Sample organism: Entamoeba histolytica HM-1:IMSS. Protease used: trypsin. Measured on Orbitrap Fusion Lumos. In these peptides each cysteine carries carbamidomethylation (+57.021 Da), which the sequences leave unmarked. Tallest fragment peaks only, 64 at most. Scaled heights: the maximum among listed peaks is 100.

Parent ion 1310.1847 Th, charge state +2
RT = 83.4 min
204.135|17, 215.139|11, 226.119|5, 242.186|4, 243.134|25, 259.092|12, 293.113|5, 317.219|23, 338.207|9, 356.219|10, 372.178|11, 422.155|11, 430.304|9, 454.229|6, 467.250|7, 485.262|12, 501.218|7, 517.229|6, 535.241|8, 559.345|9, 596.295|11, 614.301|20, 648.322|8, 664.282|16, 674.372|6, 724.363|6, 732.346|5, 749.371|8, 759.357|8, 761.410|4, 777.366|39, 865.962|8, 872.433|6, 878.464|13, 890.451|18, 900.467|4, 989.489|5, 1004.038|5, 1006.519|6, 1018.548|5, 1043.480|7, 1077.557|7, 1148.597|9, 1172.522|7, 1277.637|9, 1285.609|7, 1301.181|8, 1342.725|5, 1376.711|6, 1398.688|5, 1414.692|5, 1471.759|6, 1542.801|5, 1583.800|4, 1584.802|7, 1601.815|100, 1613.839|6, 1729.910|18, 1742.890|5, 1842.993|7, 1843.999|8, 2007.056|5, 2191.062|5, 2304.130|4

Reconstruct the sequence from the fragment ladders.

The precursor's neutral mass is 2618.355 Da, given m/z 1310.1847 and charge 2+.

y ladder as read from the C-terminus, with water plus a proton (19.018) as the base:
y2 204.135: +185.117 = a mass that would fit G + K
y3 317.219: +113.084 = L/I
y4 430.304: +113.085 = L/I
y5 559.345: +129.041 = E
y6 674.372: +115.027 = D
y8 878.464: +204.092 = a mass that would fit F + G
y9 1006.519: +128.055 = Q
y10 1077.557: +71.038 = A
y11 1148.597: +71.040 = A
y12 1277.637: +129.040 = E
y13 1376.711: +99.074 = V
y15 1601.815: +225.104 = a mass that would fit P + Q
y16 1729.910: +128.095 = K
y17 1842.993: +113.083 = L/I
MH+ - last y ion: 776.37 = a gap that this step does not resolve

The b series is read from the N-terminus and starts from a proton (1.007):
b2 243.134: +242.127 = a mass that would fit E + L/I, or K + N
b3 356.219: +113.085 = L/I
b4 485.262: +129.043 = E
b5 614.301: +129.039 = E
b6 777.366: +163.065 = Y
b7 890.451: +113.085 = L/I
b8 1018.548: +128.097 = K
b 1342.725: +324.177 = a gap that this step does not resolve
b 1471.759: +129.034 = E
b 1542.801: +71.042 = A
b 1613.839: +71.038 = A

Partial sequence: <gap 242.127>LEEYLK<gap 225.104>VEAAQ<gap 204.092>DELL<gap 185.117>. I and L are not distinguished.

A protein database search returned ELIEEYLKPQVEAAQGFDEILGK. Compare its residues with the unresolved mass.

The gap of 242.127 is EL, calculated 242.127.
The gap of 225.104 is PQ, calculated 225.111.
The gap of 204.092 is GF, calculated 204.090.
The gap of 185.117 is GK, calculated 185.116.
Whole peptide: calculated 2618.348 Da, measured 2618.355.

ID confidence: very strong
Fragment matches: 204.135 (y2); 215.139 (a2); 226.119 (internal PQ); 242.186 (internal LK); 243.134 (b2); 259.092 (internal EE); 293.113 (internal EY); 317.219 (y3); 338.207 (b3-H2O); 356.219 (b3); 372.178 (internal IEE); 422.155 (internal EEY); 430.304 (y4); 454.229 (internal PQVE); 467.250 (b4-H2O); 485.262 (b4); 535.241 (internal IEEY); 559.345 (y5); 596.295 (b5-H2O); 614.301 (b5); 674.372 (y6); 749.371 (a6); 759.357 (b6-H2O); 777.366 (b6); 872.433 (b7-H2O); 878.464 (y8); 890.451 (b7); 989.489 (y9-NH3); 1006.519 (y9); 1018.548 (b8); 1077.557 (y10); 1148.597 (y11); 1277.637 (y12); 1301.181 (precursor-H2O^2+); 1342.725 (b11); 1376.711 (y13); 1471.759 (b12); 1542.801 (b13); 1583.800 (y15-H2O); 1584.802 (y15-NH3); 1601.815 (y15); 1613.839 (b14); 1729.910 (y16); 1842.993 (y17); 1843.999 (y17 isotope)